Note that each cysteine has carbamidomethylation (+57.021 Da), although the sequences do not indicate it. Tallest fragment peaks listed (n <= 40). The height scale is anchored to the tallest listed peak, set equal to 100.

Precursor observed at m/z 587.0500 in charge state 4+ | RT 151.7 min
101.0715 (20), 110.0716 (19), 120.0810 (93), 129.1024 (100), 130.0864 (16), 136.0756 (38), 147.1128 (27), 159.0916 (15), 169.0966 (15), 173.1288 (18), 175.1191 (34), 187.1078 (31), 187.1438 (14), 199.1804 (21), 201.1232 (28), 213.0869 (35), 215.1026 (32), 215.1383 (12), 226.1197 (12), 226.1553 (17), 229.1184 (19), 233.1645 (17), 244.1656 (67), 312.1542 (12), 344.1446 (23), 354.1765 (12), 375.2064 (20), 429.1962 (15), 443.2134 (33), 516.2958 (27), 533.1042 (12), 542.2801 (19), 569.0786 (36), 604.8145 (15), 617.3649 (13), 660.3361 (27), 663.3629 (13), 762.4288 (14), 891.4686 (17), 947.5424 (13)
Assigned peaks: 147.1128 [y1], 244.1656 [y2], 375.2064 [y3], 604.8145 [y10++], 215.1026 [b2], 443.2134 [b4], 542.2801 [b5], 129.1024 [y1-H2O], 130.0864 [y1-NH3], 226.1553 [y2-H2O], 660.3361 [y11-NH3++], 187.1078 [a2], 312.1542 [internal-DVP], 344.1446 [internal-DID], 101.0715 [immonium Q], 110.0716 [immonium H], 159.0916 [immonium W]
Putative peptide: VDIDVPDVGVQGPDWHLKMPK, probability 90%
Calculated monoisotopic mass: 2344.1886 Da | Error: -7.5 ppm | Neutral mass: 2344.171 Da | Residues the ladder does not order: V1-D2, I3-D4, P6-Q11, G12-K18

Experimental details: The sample material stems from Homo sapiens. Sample conditions: material: peripheral blood mononuclear cells; treatment: untreated control; extract: nuclear proteins; method: Q Exactive LC-MS/MS. How were the ions fragmented? By HCD.